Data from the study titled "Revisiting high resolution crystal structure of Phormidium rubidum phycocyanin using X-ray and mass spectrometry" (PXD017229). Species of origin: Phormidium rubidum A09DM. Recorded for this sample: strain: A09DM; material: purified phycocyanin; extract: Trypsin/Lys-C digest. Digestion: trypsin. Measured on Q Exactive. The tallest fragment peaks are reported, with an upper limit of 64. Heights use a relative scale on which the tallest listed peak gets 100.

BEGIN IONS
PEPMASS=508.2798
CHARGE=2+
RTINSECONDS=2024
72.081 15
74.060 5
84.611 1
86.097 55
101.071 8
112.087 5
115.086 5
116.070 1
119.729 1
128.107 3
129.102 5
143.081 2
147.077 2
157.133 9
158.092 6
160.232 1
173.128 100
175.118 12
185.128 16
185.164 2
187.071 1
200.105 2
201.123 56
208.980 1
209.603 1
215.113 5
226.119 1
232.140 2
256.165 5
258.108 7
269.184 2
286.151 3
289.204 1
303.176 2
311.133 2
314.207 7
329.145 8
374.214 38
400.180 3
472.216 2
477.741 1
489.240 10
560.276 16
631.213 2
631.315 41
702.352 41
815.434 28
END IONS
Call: TVIAAADAAGR, probability 99%
Modifications: none
Molecular formula: C42H74N14O15
Calculated mass: 1014.5458 Da
Intensity explained: 93%
Bond coverage: 9 of 10
Protein match: Phycoerythrin Alpha subunit (cpeA, A0A0E3W010)
Location: 7-17
Observed mass: 1014.545 Da
Termini: one end was not made by the enzyme
Fragment assignments: {"y1": 175.118, "y2": 232.140, "y3": 303.176, "y4": 374.214, "y5": 489.240, "y6": 560.276, "y7": 631.315, "y8": 702.352, "y9": 815.434, "b2": 201.123, "b3": 314.207, "y1-NH3": 158.092, "y2-NH3": 215.113, "y3-NH3": 286.151, "y5-NH3": 472.216, "a1": 74.060, "a2": 173.128, "AA-CO internal": 115.086, "AA internal": 143.081, "IA-CO internal": 157.133, "IA internal": 185.128, "AD internal": 187.071, "IAA internal": 256.165, "AAD internal": 258.108, "AAAD internal": 329.145, "V immonium": 72.081, "L/I immonium": 86.097, "R-NH3 immonium": 112.087}